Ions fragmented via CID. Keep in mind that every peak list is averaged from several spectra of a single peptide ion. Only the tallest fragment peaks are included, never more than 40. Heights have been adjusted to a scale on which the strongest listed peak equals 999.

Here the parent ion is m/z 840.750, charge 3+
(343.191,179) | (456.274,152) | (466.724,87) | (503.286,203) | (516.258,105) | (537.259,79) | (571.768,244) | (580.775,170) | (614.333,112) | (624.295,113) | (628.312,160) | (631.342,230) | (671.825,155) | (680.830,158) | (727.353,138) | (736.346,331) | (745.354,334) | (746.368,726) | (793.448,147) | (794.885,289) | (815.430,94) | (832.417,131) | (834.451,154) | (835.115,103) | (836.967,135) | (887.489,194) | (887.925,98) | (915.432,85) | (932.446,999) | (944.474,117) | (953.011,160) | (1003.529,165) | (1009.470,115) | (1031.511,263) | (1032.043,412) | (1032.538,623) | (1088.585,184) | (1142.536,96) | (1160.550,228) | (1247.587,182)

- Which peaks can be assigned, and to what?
  503.286: y4 | 631.342: y5 | 746.368: y6 | 932.446: y7 | 466.724: y7++ | 1031.511: y8 | 516.258: y8++ | 1247.587: y10 | 624.295: y10++ | 815.430: b8 | 944.474: b9 | 537.259: b10++ | 1160.550: b11 | 580.775: b11++ | 680.830: b13++ | 745.354: b14++ | 794.885: b15++ | 887.925: b16++ | 1009.470: b18++ | 1142.536: b11-H2O | 571.768: b11-H2O++ | 628.312: b12-H2O++ | 671.825: b13-H2O++ | 736.346: b14-H2O++

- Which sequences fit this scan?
  IPHPDAALEESISEVWDQSLQR
Chance of being right: 99%

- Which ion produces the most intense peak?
  m/z 932.446 = y7; the last 7 residues (WDQSLQR), charge 1+.

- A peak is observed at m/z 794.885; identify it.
  The peak at m/z 794.885 is assigned to b15++, which represents the first 15 residues (IPHPDAALEESISEV), charge 2+.

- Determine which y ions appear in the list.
  y4, y5, y6, y7, y8 and y10.

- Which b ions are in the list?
  b8, b9, b10, b11, b13, b14, b15, b16 and b18.